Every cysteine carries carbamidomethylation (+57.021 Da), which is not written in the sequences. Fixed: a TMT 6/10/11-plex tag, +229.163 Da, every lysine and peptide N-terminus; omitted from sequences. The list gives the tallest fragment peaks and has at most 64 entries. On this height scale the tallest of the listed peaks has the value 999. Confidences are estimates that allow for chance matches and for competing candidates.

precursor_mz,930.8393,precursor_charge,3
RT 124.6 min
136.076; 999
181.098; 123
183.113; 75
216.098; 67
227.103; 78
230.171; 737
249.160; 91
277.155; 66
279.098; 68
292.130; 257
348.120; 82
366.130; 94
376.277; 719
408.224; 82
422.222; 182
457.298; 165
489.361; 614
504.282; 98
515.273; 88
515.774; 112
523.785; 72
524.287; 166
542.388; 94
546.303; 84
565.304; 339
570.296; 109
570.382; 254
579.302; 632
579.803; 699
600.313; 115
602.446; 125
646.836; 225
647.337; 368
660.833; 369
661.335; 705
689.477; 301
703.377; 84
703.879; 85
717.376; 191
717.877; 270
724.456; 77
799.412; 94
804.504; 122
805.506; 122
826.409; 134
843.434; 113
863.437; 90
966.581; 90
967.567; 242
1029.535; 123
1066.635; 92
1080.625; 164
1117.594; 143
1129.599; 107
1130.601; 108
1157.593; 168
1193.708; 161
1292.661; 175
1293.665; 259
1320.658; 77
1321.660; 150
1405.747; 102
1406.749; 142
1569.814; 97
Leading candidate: CRAPEVSQYIYQVYDSILK
Est. probability: 99%
Modified residues: only the fixed ones | Monoisotopic mass: 2789.4828 Da | Error: +4.8 ppm | Matched intensity: 69% | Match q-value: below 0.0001 | Protein match: AP-2 complex subunit beta (Ap2b1, Q9DBG3) | Position in protein: 918-936 | Observed mass: 2789.496 Da | Residues whose order the peaks leave open: C1-R2, A3-E5, V6-S7, Y11-Q12
Peak identities: 136.076 is imm(Y) | 230.171 is whole tag | 376.277 is y1 | 579.803 is b8++ isotope | 579.302 is b8++ | 489.361 is y2 | 660.833 is b9++ | 689.477 is y4 | 717.877 is b10++ isotope | 1293.665 is a9 isotope | 292.130 is internal-QY | 967.567 is y6 | 717.376 is b10++ | 422.222 is b5++ | 1292.661 is a9 | 1157.593 is b8 | 826.409 is b5-NH3 | 602.446 is y3 | 1029.535 is b7 | 805.506 is y5 isotope | 804.504 is y5 | 600.313 is b3-NH3 | 843.434 is b5 | 515.774 is b7++ isotope | 570.296 is b8-H2O++ | 1130.601 is a8 isotope | 1129.599 is a8 | 504.282 is internal-IYQV | 366.130 is internal-YDS | 1066.635 is y7 | 249.160 is internal-YI-CO | 515.273 is b7++ | 546.303 is b2 | 348.120 is internal-YDS-H2O | 227.103 is internal-PE | 1320.658 is b9 | 279.098 is internal-YD | 216.098 is internal-SQ | 277.155 is internal-YI

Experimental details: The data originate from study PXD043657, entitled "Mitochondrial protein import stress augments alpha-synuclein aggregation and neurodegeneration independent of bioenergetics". The specimen is from Mus musculus. Experimental condition: material: spinal cord, Triton X-100 insoluble fraction; extract: 0.5% Triton X-100 insoluble fraction. Enzymatic digestion was performed using trypsin. Instrument of acquisition: Orbitrap Fusion Lumos.